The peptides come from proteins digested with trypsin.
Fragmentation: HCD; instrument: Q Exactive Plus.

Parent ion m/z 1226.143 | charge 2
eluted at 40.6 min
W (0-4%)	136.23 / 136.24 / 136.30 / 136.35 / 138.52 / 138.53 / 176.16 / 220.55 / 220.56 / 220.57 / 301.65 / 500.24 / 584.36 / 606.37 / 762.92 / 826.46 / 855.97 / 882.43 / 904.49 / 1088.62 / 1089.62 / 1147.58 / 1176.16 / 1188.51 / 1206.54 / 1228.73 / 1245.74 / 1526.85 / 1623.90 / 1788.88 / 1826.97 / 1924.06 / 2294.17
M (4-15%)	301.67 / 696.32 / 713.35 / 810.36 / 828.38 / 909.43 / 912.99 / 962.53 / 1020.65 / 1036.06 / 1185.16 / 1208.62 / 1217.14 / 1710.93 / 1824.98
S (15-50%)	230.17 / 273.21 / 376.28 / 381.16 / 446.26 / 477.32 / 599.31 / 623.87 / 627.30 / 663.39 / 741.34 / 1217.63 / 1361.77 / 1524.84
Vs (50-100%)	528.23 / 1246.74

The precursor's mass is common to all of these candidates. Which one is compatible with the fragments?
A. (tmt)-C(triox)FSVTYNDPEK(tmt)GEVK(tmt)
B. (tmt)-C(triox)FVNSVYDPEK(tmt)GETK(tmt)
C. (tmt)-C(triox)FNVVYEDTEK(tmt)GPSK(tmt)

(tmt)-C(triox)FVNSVYDPEK(tmt)GETK(tmt), labeled B. The b and y ion matches total 6 for A, 23 for B and 9 for C.

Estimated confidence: good, 90%
Fragment matches: 376.28: y1; 477.32: y2; 606.37: y3; 663.39: y4; 1020.65: y5; 1246.74: y7; 623.87: y7(2+); 1361.77: y8; 1524.84: y9; 762.92: y9(2+); 1623.90: y10; 1710.93: y11; 855.97: y11(2+); 1824.98: y12; 912.99: y12(2+); 962.53: y13(2+); 1036.06: y14(2+); 381.16: b1; 528.23: b2; 627.30: b3; 741.34: b4; 828.38: b5; 1788.88: b11; 1228.73: y7-H2O; 810.36: b5-H2O; 909.43: b6-H2O; 1188.51: b8-NH3; 500.24: a2; 599.31: a3; 713.35: a4; 1217.14: precursor-H2O(2+); 1217.63: precursor-NH3(2+); 584.36: internal-PEK(tmt); 230.17: cleaved tag